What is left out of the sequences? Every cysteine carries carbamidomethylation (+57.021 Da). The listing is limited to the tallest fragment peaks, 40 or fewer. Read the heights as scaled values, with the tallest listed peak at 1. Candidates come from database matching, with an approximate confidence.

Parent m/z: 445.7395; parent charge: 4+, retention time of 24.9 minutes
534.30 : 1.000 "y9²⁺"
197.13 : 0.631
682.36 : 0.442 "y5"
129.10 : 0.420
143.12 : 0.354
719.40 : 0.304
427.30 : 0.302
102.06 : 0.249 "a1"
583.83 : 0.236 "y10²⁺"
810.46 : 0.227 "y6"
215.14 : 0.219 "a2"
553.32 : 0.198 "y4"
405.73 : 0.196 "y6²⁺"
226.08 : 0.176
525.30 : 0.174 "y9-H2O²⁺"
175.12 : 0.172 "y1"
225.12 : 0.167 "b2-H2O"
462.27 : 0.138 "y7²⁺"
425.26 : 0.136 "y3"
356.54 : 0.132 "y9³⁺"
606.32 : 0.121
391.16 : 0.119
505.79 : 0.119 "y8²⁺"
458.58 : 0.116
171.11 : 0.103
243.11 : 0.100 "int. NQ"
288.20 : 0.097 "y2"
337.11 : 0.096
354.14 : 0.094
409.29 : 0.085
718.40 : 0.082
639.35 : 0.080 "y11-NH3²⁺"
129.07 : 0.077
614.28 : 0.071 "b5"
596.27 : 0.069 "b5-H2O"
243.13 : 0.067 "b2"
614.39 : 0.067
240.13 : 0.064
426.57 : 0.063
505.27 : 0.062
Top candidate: ELENQVGSLKEQHLR - 0.99
Monoisotopic mass: 1778.9275 Da | Precursor error: +0.8 ppm | Backbone bonds with an ion: 11 of 14 | From protein: Sarcolemmal membrane-associated protein (SLMAP, Q14BN4) | Species: Homo sapiens | Order taken from the database: E1-L2, E3-Q5

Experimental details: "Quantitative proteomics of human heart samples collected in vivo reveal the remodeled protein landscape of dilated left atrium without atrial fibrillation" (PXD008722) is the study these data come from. The sample was prepared from Homo sapiens. Experimental condition: material: right atrium biopsy; clinical group: mitral valve regurgitation; fraction: 5. Enzyme: trypsin. These are HCD spectra acquired on Q Exactive.